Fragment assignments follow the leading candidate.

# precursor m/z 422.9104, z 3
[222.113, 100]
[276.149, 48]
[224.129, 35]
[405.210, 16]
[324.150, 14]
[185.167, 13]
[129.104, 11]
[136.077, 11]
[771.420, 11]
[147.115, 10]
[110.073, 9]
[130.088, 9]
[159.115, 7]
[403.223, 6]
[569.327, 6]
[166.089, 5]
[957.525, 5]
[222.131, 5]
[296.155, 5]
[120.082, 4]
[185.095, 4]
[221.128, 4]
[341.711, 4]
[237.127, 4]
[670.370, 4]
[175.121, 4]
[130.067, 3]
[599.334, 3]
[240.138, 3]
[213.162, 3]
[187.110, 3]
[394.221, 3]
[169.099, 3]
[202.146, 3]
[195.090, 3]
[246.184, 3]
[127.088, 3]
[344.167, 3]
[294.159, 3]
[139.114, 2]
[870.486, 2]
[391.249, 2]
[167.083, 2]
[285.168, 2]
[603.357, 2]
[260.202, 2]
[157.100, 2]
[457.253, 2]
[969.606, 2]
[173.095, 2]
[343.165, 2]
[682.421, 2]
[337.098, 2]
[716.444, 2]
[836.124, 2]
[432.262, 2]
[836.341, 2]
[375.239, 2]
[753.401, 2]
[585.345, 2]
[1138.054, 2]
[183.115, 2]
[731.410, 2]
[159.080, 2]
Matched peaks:
175.121: y(1)
375.239: y(3)
599.334: y(5)
670.370: y(6)
771.420: y(7)
870.486: y(8)
957.525: y(9)
213.162: b(2)
185.167: a(2)
110.073: imm(H)
Suggested sequence: IVPSVTASHSLR (90%)
Modified residues: none | Monoisotopic mass: 1265.7092 Da | Mass error: +0.1 ppm | Bond coverage: 8 of 11 | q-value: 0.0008 | Measured neutral mass: 1265.709 Da

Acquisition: Sample organism: Drosophila melanogaster. Recorded for this sample: strain: Schneider 2 (S2) cells; material: cultured cells; medium: Sf-900II serum-free medium. Protease: trypsin.